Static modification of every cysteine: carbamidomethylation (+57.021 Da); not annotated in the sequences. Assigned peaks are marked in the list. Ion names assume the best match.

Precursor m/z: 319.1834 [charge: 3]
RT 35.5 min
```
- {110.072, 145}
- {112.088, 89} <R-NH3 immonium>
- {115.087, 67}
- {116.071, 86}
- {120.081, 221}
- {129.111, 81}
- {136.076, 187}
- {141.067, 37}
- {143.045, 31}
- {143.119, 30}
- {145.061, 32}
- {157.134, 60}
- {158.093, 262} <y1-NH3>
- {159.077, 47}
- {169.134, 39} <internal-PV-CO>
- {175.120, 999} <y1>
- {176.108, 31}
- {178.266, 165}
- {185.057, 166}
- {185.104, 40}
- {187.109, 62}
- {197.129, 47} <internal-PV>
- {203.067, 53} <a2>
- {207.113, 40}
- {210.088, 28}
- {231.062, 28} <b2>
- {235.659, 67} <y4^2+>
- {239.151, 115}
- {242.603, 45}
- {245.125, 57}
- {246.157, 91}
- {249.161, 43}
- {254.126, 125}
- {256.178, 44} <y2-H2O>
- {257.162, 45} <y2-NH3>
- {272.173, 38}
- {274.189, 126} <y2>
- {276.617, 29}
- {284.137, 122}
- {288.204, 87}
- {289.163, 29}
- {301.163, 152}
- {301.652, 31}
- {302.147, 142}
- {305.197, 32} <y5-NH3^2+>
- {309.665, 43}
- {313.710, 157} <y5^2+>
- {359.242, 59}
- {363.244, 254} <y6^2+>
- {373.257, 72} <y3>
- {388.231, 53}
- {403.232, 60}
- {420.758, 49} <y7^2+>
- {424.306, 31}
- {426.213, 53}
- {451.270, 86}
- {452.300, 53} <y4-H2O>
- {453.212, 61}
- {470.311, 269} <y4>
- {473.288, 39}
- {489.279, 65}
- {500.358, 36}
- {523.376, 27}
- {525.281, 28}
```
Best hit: DDVRPVVR, 0.99
Modified residues: none
Precursor mass error: +3.9 ppm
Share of listed intensity explained: 45%
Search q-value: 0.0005
Species: Rhizobium etli

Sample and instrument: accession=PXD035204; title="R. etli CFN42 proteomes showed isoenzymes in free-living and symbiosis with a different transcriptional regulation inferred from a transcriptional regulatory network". The sample analysed here came from Rhizobium etli CFN 42. The sample: strain: CFN42; material: bacteroids from root nodules; setting: symbiosis with Phaseolus vulgaris; time: 18 days post-inoculation. Digested with trypsin. Instrument and fragmentation method: LTQ, HCD.